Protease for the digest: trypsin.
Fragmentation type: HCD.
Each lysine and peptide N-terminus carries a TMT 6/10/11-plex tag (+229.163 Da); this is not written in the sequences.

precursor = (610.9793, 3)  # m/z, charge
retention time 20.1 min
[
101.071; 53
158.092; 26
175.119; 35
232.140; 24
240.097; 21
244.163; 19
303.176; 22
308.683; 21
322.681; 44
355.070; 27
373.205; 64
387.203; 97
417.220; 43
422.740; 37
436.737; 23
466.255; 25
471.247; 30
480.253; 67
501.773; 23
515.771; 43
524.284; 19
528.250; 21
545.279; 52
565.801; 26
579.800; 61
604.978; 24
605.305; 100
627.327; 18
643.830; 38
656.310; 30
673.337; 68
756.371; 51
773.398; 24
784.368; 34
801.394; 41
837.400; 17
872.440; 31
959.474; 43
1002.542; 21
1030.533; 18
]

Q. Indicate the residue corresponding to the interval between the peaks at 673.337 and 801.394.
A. For a gap of 128.057, the match is glutamine (Q), with residue mass 128.059.

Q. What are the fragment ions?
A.
Imm-Q: 101.071
y1-17: 158.092
y1: 175.119
y2: 232.140
y3: 303.176
b3^2: 322.681
b4^2: 387.203
y4: 417.220
b5^2: 436.737
b6-18^2: 471.247
b6^2: 480.253
b7^2: 515.771
y5-17: 528.250
y5: 545.279
b8^2: 579.800
precursor-18^3: 604.978
precursor-17^3: 605.305
b3-17: 627.327
b9^2: 643.830
y6-17: 656.310
y6: 673.337
b4-17: 756.371
b4: 773.398
y7-17: 784.368
y7: 801.394
y8: 872.440
a7: 1002.542
b7: 1030.533

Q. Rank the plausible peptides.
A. REEEVSAQQQNAGR
Confidence in the match: good, 90%
Competing matches: n/a